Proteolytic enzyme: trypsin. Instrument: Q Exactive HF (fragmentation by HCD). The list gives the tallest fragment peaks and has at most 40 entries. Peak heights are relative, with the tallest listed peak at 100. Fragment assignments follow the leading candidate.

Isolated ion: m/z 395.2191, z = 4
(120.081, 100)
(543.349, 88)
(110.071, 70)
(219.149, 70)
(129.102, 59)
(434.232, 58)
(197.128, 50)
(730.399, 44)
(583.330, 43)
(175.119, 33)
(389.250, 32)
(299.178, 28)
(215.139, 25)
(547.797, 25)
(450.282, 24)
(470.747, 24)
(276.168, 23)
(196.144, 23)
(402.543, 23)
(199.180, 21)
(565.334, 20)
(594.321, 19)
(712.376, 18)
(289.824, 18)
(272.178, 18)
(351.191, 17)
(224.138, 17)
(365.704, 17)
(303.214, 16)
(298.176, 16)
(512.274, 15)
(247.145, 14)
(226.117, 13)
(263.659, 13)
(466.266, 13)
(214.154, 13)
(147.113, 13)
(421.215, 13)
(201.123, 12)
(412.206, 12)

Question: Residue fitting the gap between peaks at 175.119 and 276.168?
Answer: It works out to 101.049, which fits threonine (T) (residue mass 101.048).

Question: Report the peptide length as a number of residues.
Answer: It has 14 residues.

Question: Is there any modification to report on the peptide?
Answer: None to report.

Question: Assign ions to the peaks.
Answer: 175.119 y1 | 276.168 y2 | 389.250 y3 | 263.659 y4++ | 583.330 y5 | 730.399 y6 | 365.704 y6++ | 434.232 y7++ | 289.824 y7+++ | 512.274 y9++ | 547.797 y10++ | 224.138 b2-H2O | 466.266 b4-H2O | 594.321 b6-H2O | 214.154 a2 | 197.128 internal LT-H2O | 215.139 internal LT | 110.071 imm(H) | 120.081 imm(F)

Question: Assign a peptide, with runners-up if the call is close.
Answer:
- QLLEAGVHFGHLTR (confidence 99%)

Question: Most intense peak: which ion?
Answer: m/z 120.081, ion imm(F), the immonium ion of phenylalanine.

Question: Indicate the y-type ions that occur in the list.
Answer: y1, y2, y3, y4, y5, y6, y7, y9 and y10.

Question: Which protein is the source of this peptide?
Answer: Small ribosomal subunit protein uS2 (rpsB, A0A1H4MRI2, Maribacter dokdonensis), residues 8 to 21 (not unique: other genes encoding it, 1).

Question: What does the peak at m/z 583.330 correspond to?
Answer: The ion at m/z 583.330 is y5, corresponding to the last 5 residues (GHLTR), charge 1+.